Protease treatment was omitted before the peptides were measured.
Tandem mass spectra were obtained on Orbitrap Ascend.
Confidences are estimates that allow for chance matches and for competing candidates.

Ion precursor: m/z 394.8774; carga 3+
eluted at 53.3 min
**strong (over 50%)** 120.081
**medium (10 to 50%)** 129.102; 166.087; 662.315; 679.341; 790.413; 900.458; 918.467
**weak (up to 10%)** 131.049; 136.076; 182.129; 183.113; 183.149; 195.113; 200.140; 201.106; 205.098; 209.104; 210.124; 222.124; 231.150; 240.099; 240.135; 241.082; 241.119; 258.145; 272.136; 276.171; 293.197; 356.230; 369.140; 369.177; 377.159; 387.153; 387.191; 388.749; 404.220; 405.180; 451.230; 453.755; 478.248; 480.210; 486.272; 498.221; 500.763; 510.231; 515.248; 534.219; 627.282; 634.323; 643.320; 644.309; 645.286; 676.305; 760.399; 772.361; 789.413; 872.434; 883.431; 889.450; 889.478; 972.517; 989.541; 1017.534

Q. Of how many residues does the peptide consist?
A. 9 residues in total.

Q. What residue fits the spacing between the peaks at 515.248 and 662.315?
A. The observed gap, 147.067, agrees with the residue mass of phenylalanine (F), 147.068.

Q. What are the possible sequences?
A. KEEQFKQVF (confidence 0.99)

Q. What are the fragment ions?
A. 166.087 y1+, 258.145 b2+, 387.191 b3+, 515.248 b4+, 662.315 b5+, 790.413 b6+, 918.467 b7+, 1017.534 b8+, 240.135 b2-H2O+, 241.119 b2-NH3+, 369.177 b3-H2O+, 498.221 b4-NH3+, 644.309 b5-H2O+, 645.286 b5-NH3+, 900.458 b7-H2O+, 451.230 b7-NH3++, 500.763 b8-NH3++, 634.323 a5+, 989.541 a8+, 276.171 internal-FK, 356.230 internal-KQV, 369.140 internal-EEQ-H2O, 387.153 internal-EEQ, 405.180 internal-EQF, 534.219 internal-EEQF, 120.081 Imm-F

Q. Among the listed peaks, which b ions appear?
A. b2, b3, b4, b5, b6, b7 and b8.

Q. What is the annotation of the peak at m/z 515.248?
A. m/z 515.248: b4+, the first 4 residues (KEEQ), charge 1+.

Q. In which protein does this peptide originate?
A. COP9 signalosome complex subunit 6 (COPS6, Q7L5N1), residues 108 to 116.